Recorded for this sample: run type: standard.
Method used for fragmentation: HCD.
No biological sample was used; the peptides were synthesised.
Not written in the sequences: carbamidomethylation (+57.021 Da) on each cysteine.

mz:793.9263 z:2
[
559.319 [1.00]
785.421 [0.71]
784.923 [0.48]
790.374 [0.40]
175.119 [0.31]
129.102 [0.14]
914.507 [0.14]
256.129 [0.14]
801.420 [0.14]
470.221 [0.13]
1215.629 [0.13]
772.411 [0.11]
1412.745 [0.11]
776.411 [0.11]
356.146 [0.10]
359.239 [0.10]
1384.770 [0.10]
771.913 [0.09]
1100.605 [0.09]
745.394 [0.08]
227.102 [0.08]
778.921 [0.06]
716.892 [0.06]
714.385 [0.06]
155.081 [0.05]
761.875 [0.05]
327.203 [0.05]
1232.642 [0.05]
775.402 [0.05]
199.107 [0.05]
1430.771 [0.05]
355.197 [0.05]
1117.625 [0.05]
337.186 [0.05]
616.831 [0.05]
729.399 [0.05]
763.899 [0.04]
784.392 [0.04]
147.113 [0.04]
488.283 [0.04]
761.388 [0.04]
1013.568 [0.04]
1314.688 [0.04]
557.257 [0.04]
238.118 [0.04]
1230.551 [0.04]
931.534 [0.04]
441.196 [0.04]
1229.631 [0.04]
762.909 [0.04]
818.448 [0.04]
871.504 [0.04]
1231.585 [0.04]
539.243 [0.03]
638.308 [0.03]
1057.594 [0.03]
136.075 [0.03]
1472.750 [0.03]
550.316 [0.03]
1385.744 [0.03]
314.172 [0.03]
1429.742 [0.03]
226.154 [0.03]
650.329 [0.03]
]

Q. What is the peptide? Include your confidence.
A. PGTVDSVLSSREALR
Match confidence: near certain, 99%

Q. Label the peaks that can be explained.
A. b2 155.081, y1 175.119, b3-H2O 238.118, b3 256.129, int EAL 314.172, a4 327.203, b4-H2O 337.186, b4 355.197, y3 359.239, b5 470.221, y4 488.283, b6-H2O 539.243, y10-H2O^2 550.316, b6 557.257, y10^2 559.319, y11^2 616.831, b7-H2O 638.308, b13^2 650.329, y6-NH3 714.385, y13^2 716.892, y14^2 745.394, p-H2O^2 784.923, p-NH3^2 785.421, y7-NH3 801.420, y7 818.448, y8-NH3 914.507, y8 931.534, y9-NH3 1013.568, y10-NH3 1100.605, y10 1117.625, y11-NH3 1215.629, y11 1232.642, y12-NH3 1314.688, b14 1412.745, y14-NH3 1472.750

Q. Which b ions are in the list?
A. b2, b3, b4, b5, b6, b13 and b14.

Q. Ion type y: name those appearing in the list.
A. y1, y3, y4, y7, y8, y10, y11, y13 and y14.

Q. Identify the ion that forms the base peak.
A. m/z 559.319, ion y10^2, the last 10 residues (SVLSSREALR), charge 2+.

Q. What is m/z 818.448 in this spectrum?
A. The peak at m/z 818.448 belongs to y7, i.e. the last 7 residues (SSREALR), charge 1+.